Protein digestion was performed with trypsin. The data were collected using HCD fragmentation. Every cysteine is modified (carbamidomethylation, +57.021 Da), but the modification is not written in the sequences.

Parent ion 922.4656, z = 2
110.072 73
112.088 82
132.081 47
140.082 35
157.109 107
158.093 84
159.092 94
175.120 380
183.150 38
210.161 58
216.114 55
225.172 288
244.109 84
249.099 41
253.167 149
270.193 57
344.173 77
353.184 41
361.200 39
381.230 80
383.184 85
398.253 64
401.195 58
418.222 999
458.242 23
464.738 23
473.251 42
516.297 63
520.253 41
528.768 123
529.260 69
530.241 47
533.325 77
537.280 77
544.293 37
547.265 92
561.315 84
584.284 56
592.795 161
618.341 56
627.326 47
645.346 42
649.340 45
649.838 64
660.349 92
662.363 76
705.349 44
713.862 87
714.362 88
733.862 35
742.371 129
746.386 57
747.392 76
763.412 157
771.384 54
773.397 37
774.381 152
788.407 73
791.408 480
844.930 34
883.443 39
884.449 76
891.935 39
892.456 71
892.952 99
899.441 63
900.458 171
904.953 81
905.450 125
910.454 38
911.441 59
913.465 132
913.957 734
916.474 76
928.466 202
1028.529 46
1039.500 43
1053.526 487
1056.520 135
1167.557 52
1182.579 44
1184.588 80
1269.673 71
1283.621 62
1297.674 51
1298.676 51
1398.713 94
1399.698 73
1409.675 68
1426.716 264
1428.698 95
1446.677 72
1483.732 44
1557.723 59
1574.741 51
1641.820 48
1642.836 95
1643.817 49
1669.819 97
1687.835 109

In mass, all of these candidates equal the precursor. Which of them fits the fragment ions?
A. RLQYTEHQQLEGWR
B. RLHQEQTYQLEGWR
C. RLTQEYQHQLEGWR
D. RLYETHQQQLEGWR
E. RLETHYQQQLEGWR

Selected: A, RLQYTEHQQLEGWR. Matched b and y ions: 31 for A, 20 for B, 22 for C, 23 for D and 23 for E.

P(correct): 99%
Annotated peaks: {"110.07": "H immonium", "112.09": "R-NH3 immonium", "157.11": "y1-H2O", "158.09": "y1-NH3", "159.09": "W immonium", "175.12": "y1", "216.11": "internal-GW-CO", "244.11": "internal-GW", "253.17": "b2-NH3", "270.19": "b2", "344.17": "y2-NH3", "361.20": "y2", "381.23": "b3-NH3", "398.25": "b3", "401.20": "y3-NH3", "418.22": "y3", "464.74": "b7^2", "520.25": "b8-NH3^2", "528.77": "b8^2", "529.26": "y4-H2O", "530.24": "y4-NH3", "533.33": "a4", "544.29": "b4-NH3", "547.27": "y4", "561.32": "b4", "584.28": "b9-NH3^2", "592.80": "b9^2", "645.35": "b5-NH3", "649.34": "b10^2", "649.84": "b10^2 13C", "660.35": "y5", "662.36": "b5", "705.35": "b11-NH3^2", "713.86": "b11^2", "714.36": "b11^2 13C", "733.86": "b12-NH3^2", "742.37": "b12^2", "763.41": "a6", "771.38": "y6-NH3", "773.40": "b6-H2O", "774.38": "b6-NH3", "788.41": "y6", "791.41": "b6", "899.44": "y7-NH3", "910.45": "b7-H2O", "911.44": "b7-NH3", "913.47": "precursor-H2O^2", "913.96": "precursor-NH3^2", "916.47": "y7", "928.47": "b7", "1028.53": "a8", "1039.50": "b8-NH3", "1053.53": "y8", "1056.52": "b8", "1167.56": "b9-NH3", "1182.58": "y9", "1184.59": "b9", "1269.67": "a10", "1283.62": "y10", "1297.67": "b10", "1298.68": "b10 13C", "1398.71": "a11", "1409.68": "b11-NH3", "1426.72": "b11", "1446.68": "y11", "1483.73": "b12", "1557.72": "y12-NH3", "1574.74": "y12", "1641.82": "a13", "1669.82": "b13", "1687.84": "y13"}